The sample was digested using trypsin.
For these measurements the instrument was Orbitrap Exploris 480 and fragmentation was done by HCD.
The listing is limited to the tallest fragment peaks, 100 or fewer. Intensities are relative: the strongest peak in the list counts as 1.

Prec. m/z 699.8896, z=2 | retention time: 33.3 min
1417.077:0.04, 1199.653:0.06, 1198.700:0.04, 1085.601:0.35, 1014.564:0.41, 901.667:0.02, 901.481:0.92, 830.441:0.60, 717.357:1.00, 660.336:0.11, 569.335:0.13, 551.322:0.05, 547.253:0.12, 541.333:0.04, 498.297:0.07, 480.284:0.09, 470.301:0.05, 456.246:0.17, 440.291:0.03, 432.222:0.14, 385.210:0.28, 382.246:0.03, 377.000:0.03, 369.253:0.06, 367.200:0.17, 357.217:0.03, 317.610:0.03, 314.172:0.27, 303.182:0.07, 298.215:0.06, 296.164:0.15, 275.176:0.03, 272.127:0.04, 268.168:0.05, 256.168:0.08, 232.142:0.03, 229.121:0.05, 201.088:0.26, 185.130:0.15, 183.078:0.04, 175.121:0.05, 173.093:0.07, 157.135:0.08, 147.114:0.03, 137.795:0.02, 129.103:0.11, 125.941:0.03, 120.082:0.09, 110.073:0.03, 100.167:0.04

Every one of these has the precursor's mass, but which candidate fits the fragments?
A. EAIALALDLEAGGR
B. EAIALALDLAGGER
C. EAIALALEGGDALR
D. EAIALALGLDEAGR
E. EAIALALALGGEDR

D.

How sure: very strong
Fragment assignments:
int AI-CO: 157.135
a2: 173.093
y1: 175.121
b2-H2O: 183.078
int AI: 185.130
b2: 201.088
int LD: 229.121
y2: 232.142
int AIA: 256.168
b3-H2O: 296.164
int IAL: 298.215
y3: 303.182
b3: 314.172
a4: 357.217
b4-H2O: 367.200
int AIAL: 369.253
b4: 385.210
y4: 432.222
a5: 470.301
b5-H2O: 480.284
b5: 498.297
y5: 547.253
b6-H2O: 551.322
b6: 569.335
y6: 660.336
y7: 717.357
y8: 830.441
y9: 901.481
y10: 1014.564
y11: 1085.601
y12: 1198.700